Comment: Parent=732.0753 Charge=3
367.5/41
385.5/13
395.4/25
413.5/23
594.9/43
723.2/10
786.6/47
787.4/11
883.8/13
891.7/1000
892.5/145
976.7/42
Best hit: ELGIPLPAELGYDKPELALR
Estimated confidence: 60%
Other candidates: something else, 40%
Neutral mass: 2193.204 Da
Annotation: b4-H2O = 395.4, y16³⁺ = 594.9, y14²⁺ = 786.6, y16²⁺ = 891.7, a9 = 892.5, y18²⁺ = 976.7

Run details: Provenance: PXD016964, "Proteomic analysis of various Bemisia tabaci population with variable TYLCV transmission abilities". Species of origin: Bemisia tabaci. Sample details: material: whole adult insects; medium: cotton seedlings. Digestion: trypsin. Acquisition instrument: LTQ Orbitrap Velos. Low-resolution MS/MS; allow 0.5 m/z on fragment masses.